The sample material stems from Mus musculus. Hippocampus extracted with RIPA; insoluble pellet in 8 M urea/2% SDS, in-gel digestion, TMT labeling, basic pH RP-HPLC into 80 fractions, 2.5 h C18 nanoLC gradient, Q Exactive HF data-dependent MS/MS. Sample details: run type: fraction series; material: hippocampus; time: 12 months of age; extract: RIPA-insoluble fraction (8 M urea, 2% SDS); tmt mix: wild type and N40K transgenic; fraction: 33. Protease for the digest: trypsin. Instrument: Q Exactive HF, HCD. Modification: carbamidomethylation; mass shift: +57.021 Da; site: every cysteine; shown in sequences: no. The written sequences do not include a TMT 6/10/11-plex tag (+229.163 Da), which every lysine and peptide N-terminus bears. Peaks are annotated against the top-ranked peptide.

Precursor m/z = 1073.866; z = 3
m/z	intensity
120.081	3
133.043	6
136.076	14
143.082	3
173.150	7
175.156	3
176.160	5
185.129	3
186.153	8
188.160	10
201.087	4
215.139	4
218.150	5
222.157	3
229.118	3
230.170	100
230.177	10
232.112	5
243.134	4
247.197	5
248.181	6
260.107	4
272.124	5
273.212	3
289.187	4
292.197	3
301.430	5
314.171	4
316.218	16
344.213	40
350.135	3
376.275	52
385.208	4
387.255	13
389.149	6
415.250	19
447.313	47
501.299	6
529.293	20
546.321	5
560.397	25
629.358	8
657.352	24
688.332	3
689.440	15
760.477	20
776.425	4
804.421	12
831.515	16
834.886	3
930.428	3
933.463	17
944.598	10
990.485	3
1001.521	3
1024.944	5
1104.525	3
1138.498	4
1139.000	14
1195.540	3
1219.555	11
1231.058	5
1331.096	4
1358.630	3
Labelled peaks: y1 376.28, y2 447.31, y3 560.40, y4 689.44, y5 760.48, y6 831.52, y7 944.60, b1 344.21, b2 415.25, b3 529.29, b4 657.35, b5 804.42, b6 933.46, b7 990.49, b8 1104.53, b9 1219.56, b10++ 688.33, b17++ 1138.50, b10-NH3 1358.63, a1 316.22, a2 387.26, a3 501.30, a4 629.36, a5 776.43, int AA 143.08, int LA 185.13, int AE 201.09, int EL-CO 215.14, int VE 229.12, int CV-CO 232.11, int EL 243.13, int CV 260.11, int AAE 272.12, int ELA 314.17, int YEG 350.14, int ELAA 385.21, int CVE 389.15, F immonium 120.08, C(cam) immonium 133.04, Y immonium 136.08, whole tag 230.17
ID: NANQFEGNDRYEGYCVELAAEIAK
ID confidence: 99%
Modifications: only the fixed ones | Matched intensity: 82% | Bonds covered: 17 of 23 | From protein: Glutamate receptor 1 (Gria1, P23818) | Protein's organism: Mus musculus | Observed mass: 3218.576 Da | Residues whose order the peaks leave open: Y11-E17